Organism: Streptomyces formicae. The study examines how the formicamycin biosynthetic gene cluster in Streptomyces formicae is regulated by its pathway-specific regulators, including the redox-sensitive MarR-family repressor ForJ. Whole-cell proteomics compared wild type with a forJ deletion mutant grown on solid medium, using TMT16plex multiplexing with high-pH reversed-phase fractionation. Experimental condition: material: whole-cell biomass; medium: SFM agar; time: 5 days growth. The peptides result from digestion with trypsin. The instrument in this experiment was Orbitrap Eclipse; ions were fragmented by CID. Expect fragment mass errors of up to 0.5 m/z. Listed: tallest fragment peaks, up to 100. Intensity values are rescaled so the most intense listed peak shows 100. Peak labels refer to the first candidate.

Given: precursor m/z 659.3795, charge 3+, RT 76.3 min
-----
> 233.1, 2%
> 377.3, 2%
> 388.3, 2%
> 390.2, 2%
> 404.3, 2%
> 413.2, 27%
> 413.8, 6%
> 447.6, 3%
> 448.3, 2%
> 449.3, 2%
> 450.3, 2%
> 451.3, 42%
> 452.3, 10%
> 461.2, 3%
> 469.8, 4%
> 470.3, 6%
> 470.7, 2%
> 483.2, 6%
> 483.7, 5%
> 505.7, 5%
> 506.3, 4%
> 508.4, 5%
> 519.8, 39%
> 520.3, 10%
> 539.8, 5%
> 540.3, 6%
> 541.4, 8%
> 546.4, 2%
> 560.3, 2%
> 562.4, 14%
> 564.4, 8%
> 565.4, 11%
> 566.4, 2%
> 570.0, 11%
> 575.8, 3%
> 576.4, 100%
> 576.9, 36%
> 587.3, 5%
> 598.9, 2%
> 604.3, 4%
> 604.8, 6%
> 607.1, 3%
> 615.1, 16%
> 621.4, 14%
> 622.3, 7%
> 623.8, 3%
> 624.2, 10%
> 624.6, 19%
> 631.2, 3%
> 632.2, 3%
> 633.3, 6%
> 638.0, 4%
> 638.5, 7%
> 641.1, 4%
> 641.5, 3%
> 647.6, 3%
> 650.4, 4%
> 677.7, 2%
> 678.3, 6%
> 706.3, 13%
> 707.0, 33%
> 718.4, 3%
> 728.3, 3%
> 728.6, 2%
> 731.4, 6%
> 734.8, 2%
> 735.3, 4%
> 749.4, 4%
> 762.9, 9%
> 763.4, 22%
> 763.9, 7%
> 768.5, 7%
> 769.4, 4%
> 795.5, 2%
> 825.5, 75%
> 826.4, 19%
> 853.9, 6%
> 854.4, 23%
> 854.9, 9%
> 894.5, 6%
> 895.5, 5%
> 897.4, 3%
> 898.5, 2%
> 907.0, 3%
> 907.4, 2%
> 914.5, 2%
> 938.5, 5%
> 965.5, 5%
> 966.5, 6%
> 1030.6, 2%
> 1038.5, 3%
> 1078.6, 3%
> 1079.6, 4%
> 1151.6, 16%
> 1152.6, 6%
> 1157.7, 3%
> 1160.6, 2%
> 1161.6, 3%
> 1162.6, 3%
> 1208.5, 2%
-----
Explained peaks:
451.3: y1
508.4: y2
565.4: y3
825.5: y5
413.2: y5^2
938.5: y6
469.8: y6^2
718.4: y10^2
404.3: b1
541.4: b2
1038.5: b6
1151.6: b7
576.4: b7^2
624.6: b8^2
706.3: b9^2
763.4: b11^2
621.4: b3-17
519.8: b6^2 or y7^2
452.3: y1 13C
566.4: y3 13C
622.3: b3-17 13C
826.4: y5 13C
1152.6: b7 13C
Likeliest peptide: [TMTpro]-VHPDWVIPYGGK[TMTpro] - secure
Mods: a TMTpro tag on the N-terminus and a TMTpro tag on K12; Error: -0.5 ppm; Matched intensity: 51%; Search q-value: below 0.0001; Protein's organism: Streptomyces formicae; Measured neutral mass: 1975.117 Da; Stretches of unproven order: P3-V6